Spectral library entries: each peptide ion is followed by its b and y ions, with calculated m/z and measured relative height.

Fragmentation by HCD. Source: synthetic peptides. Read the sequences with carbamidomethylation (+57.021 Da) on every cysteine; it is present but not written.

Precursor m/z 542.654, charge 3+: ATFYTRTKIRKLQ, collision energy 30
* 147.076:9.0 "y_1"
* 173.092:16.0 "b_2"
* 572.370:10.0 "y_9++"
* 653.901:45.0 "y_10++"
* 657.441:2.0 "y_5"
* 683.901:3.0 "b_11++"
* 727.436:100.0 "y_11++"
* 740.443:5.0 "b_12++"
* 777.959:24.0 "y_12++"

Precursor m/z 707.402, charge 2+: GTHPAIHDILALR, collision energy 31
* 175.119:8.0 "y_1"
* 296.135:34.0 "b_3"
* 419.251:5.0 "y_7++"
* 464.225:8.0 "b_5"
* 472.324:3.0 "y_4"
* 475.793:4.0 "y_8++"
* 559.838:36.0 "y_10++"
* 577.309:7.0 "b_6"
* 585.408:14.0 "y_5"
* 628.367:14.0 "y_11++"
* 700.435:8.0 "y_6"
* 837.494:23.0 "y_7"
* 950.578:10.0 "y_8"
* 1021.615:11.0 "y_9"
* 1118.668:100.0 "y_10"

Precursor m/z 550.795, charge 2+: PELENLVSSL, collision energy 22
* 132.102:48.0 "y_1"
* 219.134:72.0 "y_2"
* 306.166:71.0 "y_3"
* 405.234:17.0 "y_4"
* 469.229:13.0 "b_4"
* 696.356:77.0 "b_6"
* 795.425:100.0 "b_7"
* 882.457:38.0 "b_8"
* 969.489:18.0 "b_9"

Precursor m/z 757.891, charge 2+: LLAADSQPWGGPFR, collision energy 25
* 175.119:3.0 "y_1"
* 227.175:32.0 "b_2"
* 298.213:23.0 "b_3"
* 369.250:7.0 "b_4"
* 408.711:1.0 "y_7++"
* 419.240:4.0 "y_3"
* 476.262:8.0 "y_4"
* 484.277:10.0 "b_5"
* 533.283:15.0 "y_5"
* 571.309:4.0 "b_6"
* 609.289:2.0 "y_11++"
* 644.807:11.0 "y_12++"
* 699.367:16.0 "b_7"
* 701.349:4.0 "y_13++"
* 719.362:4.0 "y_6"
* 816.415:100.0 "y_7"
* 944.474:10.0 "y_8"
* 982.499:2.0 "b_9"
* 1031.506:17.0 "y_9"
* 1039.521:1.0 "b_10"
* 1146.533:20.0 "y_10"
* 1217.570:16.0 "y_11"
* 1288.607:25.0 "y_12"

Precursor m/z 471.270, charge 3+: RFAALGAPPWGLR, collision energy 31
* 175.119:9.0 "y_1"
* 280.171:3.0 "b_5++"
* 288.203:3.0 "y_2"
* 308.682:4.0 "b_6++"
* 314.682:34.0 "y_5++"
* 344.200:2.0 "b_7++"
* 345.224:7.0 "y_3"
* 363.208:100.0 "y_6++"
* 375.214:2.0 "b_3"
* 446.251:24.0 "b_4"
* 531.304:16.0 "y_4"
* 559.335:5.0 "b_5"
* 616.357:69.0 "b_6"
* 628.357:88.0 "y_5"
* 687.394:74.0 "b_7"
* 725.409:54.0 "y_6"
* 796.446:2.0 "y_7"
* 853.468:6.0 "y_8"

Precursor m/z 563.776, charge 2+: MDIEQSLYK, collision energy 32
* 147.113:16.0 "y_1"
* 247.075:100.0 "b_2"
* 310.176:32.0 "y_2"
* 360.159:11.0 "b_3"
* 423.260:12.0 "y_3"
* 440.742:5.0 "y_7++"
* 489.201:4.0 "b_4"
* 510.292:28.0 "y_4"
* 638.351:37.0 "y_5"
* 767.393:85.0 "y_6"
* 880.477:69.0 "y_7"
* 995.504:79.0 "y_8"

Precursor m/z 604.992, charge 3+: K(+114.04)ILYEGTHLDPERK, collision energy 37
* 147.113:4.0 "y_1"
* 303.214:6.0 "y_2"
* 356.229:6.0 "b_2"
* 432.257:1.0 "y_3"
* 447.743:10.0 "y_7++"
* 469.313:6.0 "b_3"
* 498.267:2.0 "y_8++"
* 526.778:9.0 "y_9++"
* 529.309:100.0 "y_4"
* 591.299:7.0 "y_10++"
* 644.336:19.0 "y_5"
* 672.831:17.0 "y_11++"
* 729.373:22.0 "y_12++"
* 757.420:20.0 "y_6"
* 761.419:1.0 "b_5"
* 785.915:4.0 "y_13++"
* 894.479:12.0 "y_7"
* 919.488:2.0 "b_7"
* 995.527:2.0 "y_8"
* 1052.548:10.0 "y_9"
* 1181.591:8.0 "y_10"
* 1344.654:4.0 "y_11"

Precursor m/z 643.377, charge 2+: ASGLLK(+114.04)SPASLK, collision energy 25
* 147.113:11.0 "y_1"
* 159.076:4.0 "b_2"
* 216.098:8.0 "b_3"
* 260.197:7.0 "y_2"
* 329.182:34.0 "b_4"
* 347.229:13.0 "y_3"
* 418.266:2.0 "y_4"
* 422.748:4.0 "y_7++"
* 442.266:23.0 "b_5"
* 479.290:33.0 "y_8++"
* 515.319:33.0 "y_5"
* 535.832:19.0 "y_9++"
* 564.343:46.0 "y_10++"
* 602.351:96.0 "y_6"
* 607.859:23.0 "y_11++"
* 684.404:40.0 "b_6"
* 771.436:13.0 "b_7"
* 844.489:100.0 "y_7"
* 868.489:2.0 "b_8"
* 939.526:7.0 "b_9"
* 957.573:68.0 "y_8"
* 1026.558:6.0 "b_10"
* 1070.657:4.0 "y_9"
* 1127.678:9.0 "y_10"
* 1139.642:9.0 "b_11"

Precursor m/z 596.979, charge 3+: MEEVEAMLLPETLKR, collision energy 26
* 175.119:5.0 "y_1"
* 261.090:45.0 "b_2"
* 372.224:41.0 "y_6++"
* 390.133:24.0 "b_3"
* 428.766:10.0 "y_7++"
* 485.308:7.0 "y_8++"
* 489.201:6.0 "b_4"
* 517.346:4.0 "y_4"
* 550.828:9.0 "y_9++"
* 586.347:16.0 "y_10++"
* 618.244:1.0 "b_5"
* 646.388:3.0 "y_5"
* 650.868:34.0 "y_11++"
* 689.281:8.0 "b_6"
* 700.403:30.0 "y_12++"
* 743.441:100.0 "y_6"
* 764.924:81.0 "y_13++"
* 829.445:47.0 "y_14++"
* 856.525:21.0 "y_7"
* 933.406:12.0 "b_8"
* 969.609:12.0 "y_8"
* 1100.650:5.0 "y_9"
* 1171.687:3.0 "y_10"

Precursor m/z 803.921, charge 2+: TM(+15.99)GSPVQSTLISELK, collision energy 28
* 147.113:6.0 "y_1"
* 249.090:44.0 "b_2"
* 260.197:10.0 "y_2"
* 306.112:12.0 "b_3"
* 389.239:4.0 "y_3"
* 393.144:55.0 "b_4"
* 476.271:25.0 "y_4"
* 490.197:2.0 "b_5"
* 589.265:8.0 "b_6"
* 589.356:9.0 "y_5"
* 607.853:20.0 "y_11++"
* 651.369:4.0 "y_12++"
* 679.880:2.0 "y_13++"
* 702.440:6.0 "y_6"
* 717.324:5.0 "b_7"
* 753.398:4.0 "y_14++"
* 890.519:27.0 "y_8"
* 1018.578:28.0 "y_9"
* 1117.646:7.0 "y_10"
* 1131.571:3.0 "b_11"
* 1214.699:100.0 "y_11"
* 1301.731:7.0 "y_12"
* 1358.753:42.0 "y_13"

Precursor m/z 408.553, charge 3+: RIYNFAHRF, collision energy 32
* 166.086:26.0 "y_1"
* 230.127:15.0 "y_3++"
* 265.645:5.0 "y_4++"
* 270.192:38.0 "b_2"
* 322.187:16.0 "y_2"
* 339.180:3.0 "y_5++"
* 433.256:48.0 "b_3"
* 459.246:80.0 "y_3"
* 530.283:71.0 "y_4"
* 547.299:100.0 "b_4"
* 677.352:17.0 "y_5"
* 694.367:17.0 "b_5"
* 791.395:3.0 "y_6"

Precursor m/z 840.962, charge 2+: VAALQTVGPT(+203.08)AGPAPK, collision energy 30
* 171.113:25.0 "b_2"
* 242.150:100.0 "b_3"
* 244.166:20.0 "y_2"
* 355.234:18.0 "b_4"
* 412.255:13.0 "y_4"
* 469.277:24.0 "y_5"
* 483.293:13.0 "b_5"
* 540.314:15.0 "y_6"
* 584.340:12.0 "b_6"
* 683.409:9.0 "b_7"
* 941.494:12.0 "y_8"
* 998.515:53.0 "y_9"
* 1097.584:18.0 "y_10"
* 1198.631:22.0 "y_11"
* 1326.690:12.0 "y_12"

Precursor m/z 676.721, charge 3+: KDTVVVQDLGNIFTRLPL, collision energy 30
* 132.102:31.0 "y_1"
* 173.092:3.0 "b_3++"
* 229.155:73.0 "y_2"
* 244.129:5.0 "b_2"
* 342.239:10.0 "y_3"
* 345.177:2.0 "b_3"
* 373.732:7.0 "y_6++"
* 443.237:4.0 "b_8++"
* 444.245:9.0 "b_4"
* 498.340:7.0 "y_4"
* 528.290:5.0 "b_10++"
* 543.314:22.0 "b_5"
* 585.312:6.0 "b_11++"
* 599.388:30.0 "y_5"
* 641.854:17.0 "b_12++"
* 642.382:25.0 "b_6"
* 746.456:100.0 "y_6"
* 770.441:9.0 "b_7"
* 843.962:27.0 "b_15++"
* 859.540:10.0 "y_7"
* 885.468:33.0 "b_8"
* 900.504:33.0 "b_16++"
* 973.583:7.0 "y_8"
* 998.552:6.0 "b_9"
* 1030.604:16.0 "y_9"
* 1055.573:8.0 "b_10"
* 1169.616:18.0 "b_11"

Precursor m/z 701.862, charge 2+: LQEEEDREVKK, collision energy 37
* 147.113:44.0 "y_1"
* 242.150:75.0 "b_2"
* 275.208:39.0 "y_2"
* 371.193:18.0 "b_3"
* 581.291:13.0 "y_9++"
* 645.320:20.0 "y_10++"
* 659.420:38.0 "y_5"
* 774.447:18.0 "y_6"
* 903.489:23.0 "y_7"
* 1029.448:35.0 "b_8"
* 1032.532:42.0 "y_8"
* 1128.517:22.0 "b_9"
* 1161.575:100.0 "y_9"
* 1256.612:19.0 "b_10"
* 1289.633:16.0 "y_10"